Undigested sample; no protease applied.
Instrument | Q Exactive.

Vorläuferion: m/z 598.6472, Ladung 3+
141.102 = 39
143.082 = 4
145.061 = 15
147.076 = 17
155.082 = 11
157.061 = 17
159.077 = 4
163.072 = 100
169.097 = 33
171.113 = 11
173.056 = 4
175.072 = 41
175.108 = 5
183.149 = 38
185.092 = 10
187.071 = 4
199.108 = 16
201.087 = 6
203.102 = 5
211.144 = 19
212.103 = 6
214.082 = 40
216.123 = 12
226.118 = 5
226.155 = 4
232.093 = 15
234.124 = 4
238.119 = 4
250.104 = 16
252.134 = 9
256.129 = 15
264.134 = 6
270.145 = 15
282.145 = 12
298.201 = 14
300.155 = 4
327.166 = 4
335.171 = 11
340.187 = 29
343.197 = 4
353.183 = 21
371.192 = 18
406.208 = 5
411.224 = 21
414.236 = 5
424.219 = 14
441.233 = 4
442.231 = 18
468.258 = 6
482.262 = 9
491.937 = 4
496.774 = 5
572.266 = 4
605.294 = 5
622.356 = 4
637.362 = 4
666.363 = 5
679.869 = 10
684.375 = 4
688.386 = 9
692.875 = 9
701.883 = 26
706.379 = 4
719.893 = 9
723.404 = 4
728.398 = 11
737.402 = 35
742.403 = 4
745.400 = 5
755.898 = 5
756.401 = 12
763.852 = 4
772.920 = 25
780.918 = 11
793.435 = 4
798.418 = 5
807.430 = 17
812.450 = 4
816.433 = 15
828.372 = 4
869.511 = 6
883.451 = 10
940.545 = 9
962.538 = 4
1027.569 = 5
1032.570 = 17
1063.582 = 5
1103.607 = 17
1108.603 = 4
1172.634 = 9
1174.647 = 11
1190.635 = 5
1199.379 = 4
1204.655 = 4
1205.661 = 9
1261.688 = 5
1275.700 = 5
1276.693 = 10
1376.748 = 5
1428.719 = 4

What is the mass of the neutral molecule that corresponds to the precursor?
Multiplying (m/z − 1.00728) by 3 gives a neutral mass of 1792.920 Da.

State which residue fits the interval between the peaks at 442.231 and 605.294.
For a gap of 163.063, the match is tyrosine (Y), with residue mass 163.063.

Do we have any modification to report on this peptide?
No modification to report.

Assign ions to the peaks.
141.10 -> a2; 143.08 -> AA internal; 145.06 -> y2-H2O; 147.08 -> SS-CO internal; 157.06 -> SS-H2O internal; 159.08 -> AS internal; 163.07 -> y2; 169.10 -> b2; 171.11 -> PT-CO internal; 175.07 -> SS internal; 175.11 -> TT-CO internal; 183.15 -> PI-CO internal; 185.09 -> TT-H2O internal; 199.11 -> PT internal; 201.09 -> EA internal; 203.10 -> TT internal; 211.14 -> PI internal; 232.09 -> y3-H2O; 250.10 -> y3; 252.13 -> b3-H2O; 270.15 -> b3; 282.15 -> PTT-H2O internal; 300.16 -> PTT internal; 340.19 -> PIE internal; 343.20 -> a4; 353.18 -> b4-H2O; 371.19 -> b4; 411.22 -> PIEA internal; 414.24 -> a5; 424.22 -> b5-H2O; 441.23 -> TPIE internal; 442.23 -> b5; 482.26 -> PIEAA internal; 605.29 -> b6; 637.36 -> b12++; 692.88 -> b13-H2O++; 701.88 -> b13++; 728.40 -> b14-H2O++; 737.40 -> b14++; 772.92 -> b15++; 807.43 -> b16-H2O++; 816.43 -> b16++; 962.54 -> b9; 1063.58 -> b10

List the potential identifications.
APTTAYKKTTPIEAASSG (confident)

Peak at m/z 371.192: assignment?
Ion: b4. m/z: 371.192. Corresponds to the first 4 residues (APTT), charge 1+.

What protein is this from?
Hematopoietic lineage cell-specific protein (Hcls1, P49710, Mus musculus), residues 217 to 234.

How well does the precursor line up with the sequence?
Theory gives m/z 598.6475; the error is then -0.5 ppm.